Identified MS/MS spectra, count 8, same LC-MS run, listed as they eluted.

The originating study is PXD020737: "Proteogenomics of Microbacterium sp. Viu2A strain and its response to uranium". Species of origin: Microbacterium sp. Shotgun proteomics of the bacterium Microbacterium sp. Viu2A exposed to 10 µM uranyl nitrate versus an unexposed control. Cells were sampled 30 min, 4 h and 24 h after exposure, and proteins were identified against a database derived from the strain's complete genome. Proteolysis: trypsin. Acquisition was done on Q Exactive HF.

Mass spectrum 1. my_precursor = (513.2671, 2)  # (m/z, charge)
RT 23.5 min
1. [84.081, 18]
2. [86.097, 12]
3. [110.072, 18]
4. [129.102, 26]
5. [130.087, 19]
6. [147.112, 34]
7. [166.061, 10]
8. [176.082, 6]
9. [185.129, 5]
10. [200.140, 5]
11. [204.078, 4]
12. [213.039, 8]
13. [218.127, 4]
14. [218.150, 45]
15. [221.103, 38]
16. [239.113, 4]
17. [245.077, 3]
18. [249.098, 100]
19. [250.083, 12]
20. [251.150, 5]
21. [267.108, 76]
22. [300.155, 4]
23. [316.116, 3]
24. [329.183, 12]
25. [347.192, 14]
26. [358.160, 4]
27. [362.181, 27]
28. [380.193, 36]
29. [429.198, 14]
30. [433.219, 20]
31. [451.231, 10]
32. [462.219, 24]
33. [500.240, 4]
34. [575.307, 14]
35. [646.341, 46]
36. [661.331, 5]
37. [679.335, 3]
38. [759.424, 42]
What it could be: {"EHLAIDEAK": 0.99}
Elemental formula: C44H72N12O16; Share of listed intensity explained: 88%; Order taken from the database: E1-H2
Peak assignments:
147.11 → y1
218.15 → y2
347.19 → y3
462.22 → y4
575.31 → y5
646.34 → y6
759.42 → y7
267.11 → b2
380.19 → b3
451.23 → b4
679.34 → b6
129.10 → y1-H2O
130.09 → y1-NH3
200.14 → y2-H2O
329.18 → y3-H2O
249.10 → b2-H2O
362.18 → b3-H2O
433.22 → b4-H2O
661.33 → b6-H2O
239.11 → a2
185.13 → int. LA
245.08 → int. DE
251.15 → int. HL
300.16 → int. AID
316.12 → int. DEA
358.16 → int. IDE
429.20 → int. AIDE
84.08 → imm K-NH3
86.10 → imm L/I
110.07 → imm H

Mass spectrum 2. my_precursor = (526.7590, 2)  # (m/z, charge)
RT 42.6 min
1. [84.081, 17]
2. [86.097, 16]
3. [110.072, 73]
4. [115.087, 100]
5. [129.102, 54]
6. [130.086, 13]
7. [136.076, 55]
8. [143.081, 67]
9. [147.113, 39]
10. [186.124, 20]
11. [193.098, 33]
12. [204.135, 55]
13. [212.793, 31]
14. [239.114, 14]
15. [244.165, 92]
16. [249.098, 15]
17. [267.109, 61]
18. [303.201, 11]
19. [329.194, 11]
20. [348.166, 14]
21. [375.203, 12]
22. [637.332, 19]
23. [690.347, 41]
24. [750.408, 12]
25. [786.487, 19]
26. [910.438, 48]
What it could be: {"AAGYDTVMPK": 0.99}
Elemental formula: C46H73N11O15S; Share of listed intensity explained: 57%; Order taken from the database: G3-Y4, D5-V7
Peak assignments:
147.11 → y1
244.17 → y2
375.20 → y3
690.35 → y6
910.44 → y8
143.08 → b2
129.10 → y1-H2O
130.09 → y1-NH3
115.09 → a2
84.08 → imm K-NH3
136.08 → imm Y

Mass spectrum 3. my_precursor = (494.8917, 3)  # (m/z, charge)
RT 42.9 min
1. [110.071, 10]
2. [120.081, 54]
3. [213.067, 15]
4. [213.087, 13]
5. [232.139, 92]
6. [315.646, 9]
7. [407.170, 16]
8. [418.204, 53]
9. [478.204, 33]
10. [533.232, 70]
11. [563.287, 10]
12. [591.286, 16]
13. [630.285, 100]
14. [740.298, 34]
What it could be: {"FDPHGDAIPDADGR": 0.90}
Elemental formula: C63H91N19O23; Share of listed intensity explained: 95%; Order taken from the database: F1-A7, A11-D12, G13-R14
Peak assignments:
232.14 → y2
418.20 → y4
533.23 → y5
630.29 → y6
315.65 → y6++
740.30 → b7
213.09 → int. DP
407.17 → int. DPHG
478.20 → int. PHGDA
591.29 → int. PHGDAI
110.07 → imm H
120.08 → imm F

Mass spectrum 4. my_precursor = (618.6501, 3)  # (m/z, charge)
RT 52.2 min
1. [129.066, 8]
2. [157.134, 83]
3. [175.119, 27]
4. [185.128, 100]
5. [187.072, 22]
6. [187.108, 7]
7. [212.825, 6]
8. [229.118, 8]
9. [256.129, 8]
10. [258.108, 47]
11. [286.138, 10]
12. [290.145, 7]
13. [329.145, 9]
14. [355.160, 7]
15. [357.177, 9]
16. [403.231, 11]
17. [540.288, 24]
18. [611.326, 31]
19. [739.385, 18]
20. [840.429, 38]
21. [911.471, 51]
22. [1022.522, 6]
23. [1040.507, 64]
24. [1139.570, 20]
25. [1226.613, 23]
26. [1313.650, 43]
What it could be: {"LAAGEVSSVEATQAHLDR": 0.99}
Elemental formula: C77H128N24O29; Share of listed intensity explained: 96%; Order taken from the database: L1-A2, A3-V6
Peak assignments:
175.12 → y1
290.15 → y2
403.23 → y3
540.29 → y4
611.33 → y5
739.39 → y6
840.43 → y7
911.47 → y8
1040.51 → y9
1139.57 → y10
1226.61 → y11
1313.65 → y12
185.13 → b2
157.13 → a2
129.07 → int. AG
187.07 → int. GE
187.11 → int. VS
229.12 → int. EV
258.11 → int. AGE
286.14 → int. GEV
329.15 → int. AAGE
357.18 → int. AGEV

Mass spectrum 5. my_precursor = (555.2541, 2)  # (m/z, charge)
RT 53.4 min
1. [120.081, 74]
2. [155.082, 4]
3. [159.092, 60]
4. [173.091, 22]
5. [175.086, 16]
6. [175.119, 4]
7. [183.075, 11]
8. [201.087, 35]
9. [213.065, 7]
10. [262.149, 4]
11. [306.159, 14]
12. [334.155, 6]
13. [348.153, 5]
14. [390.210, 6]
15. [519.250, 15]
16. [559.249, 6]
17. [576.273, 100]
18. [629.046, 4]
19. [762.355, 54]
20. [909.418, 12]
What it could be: {"EAFWGEQSR": 0.99}
Elemental formula: C49H68N14O16; Share of listed intensity explained: 93%; Order taken from the database: E1-A2
Peak assignments:
175.12 → y1
262.15 → y2
390.21 → y3
519.25 → y4
576.27 → y5
762.36 → y6
909.42 → y7
201.09 → b2
348.15 → b3
559.25 → y5-NH3
183.08 → b2-H2O
173.09 → a2
306.16 → int. FW-CO
334.16 → int. FW
120.08 → imm F
159.09 → imm W

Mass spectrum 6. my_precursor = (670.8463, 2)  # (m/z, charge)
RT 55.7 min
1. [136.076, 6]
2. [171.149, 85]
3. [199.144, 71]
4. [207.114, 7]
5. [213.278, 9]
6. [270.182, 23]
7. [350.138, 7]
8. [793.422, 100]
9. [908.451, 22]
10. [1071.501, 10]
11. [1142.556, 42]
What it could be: {"VVAYDPYVTSAR": 0.90}
Elemental formula: C61H93N15O19; Share of listed intensity explained: 96%; Order taken from the database: P6-R12
Peak assignments:
793.42 → y7
908.45 → y8
1071.50 → y9
1142.56 → y10
199.14 → b2
270.18 → b3
171.15 → a2
350.14 → int. AYD
136.08 → imm Y

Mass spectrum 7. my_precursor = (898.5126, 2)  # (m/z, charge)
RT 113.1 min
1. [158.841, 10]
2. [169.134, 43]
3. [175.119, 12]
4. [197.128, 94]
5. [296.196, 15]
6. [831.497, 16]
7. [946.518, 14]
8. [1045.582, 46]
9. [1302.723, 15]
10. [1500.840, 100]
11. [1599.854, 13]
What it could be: {"VPVPTGSIVDLTLITDR": 0.90}
Elemental formula: C80H138N20O26; Share of listed intensity explained: 68%; Order taken from the database: V1-P2, P4-T5, G6-I8, L11-D16
Peak assignments:
175.12 → y1
831.50 → y7
946.52 → y8
1045.58 → y9
1302.72 → y12
197.13 → b2
296.20 → b3
169.13 → a2

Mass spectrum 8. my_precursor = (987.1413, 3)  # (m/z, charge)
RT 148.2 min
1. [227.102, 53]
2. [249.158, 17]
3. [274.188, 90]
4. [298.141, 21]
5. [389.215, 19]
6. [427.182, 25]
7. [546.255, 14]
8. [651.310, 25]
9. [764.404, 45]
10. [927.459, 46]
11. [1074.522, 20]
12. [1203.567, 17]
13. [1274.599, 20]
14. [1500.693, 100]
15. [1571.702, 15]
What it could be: {"YLTSTGIADTAFFAPEAEFYIFDDVR": 0.90}
Elemental formula: C139H195N29O43; Share of listed intensity explained: 94%; Order taken from the database: Y1-A14, P15-E16, F22-D23, V25-R26
Peak assignments:
274.19 → y2
389.22 → y3
651.31 → y5
764.40 → y6
927.46 → y7
1074.52 → y8
1203.57 → y9
1274.60 → y10
1500.69 → y12
249.16 → a2
227.10 → int. PE
298.14 → int. APE
427.18 → int. PEAE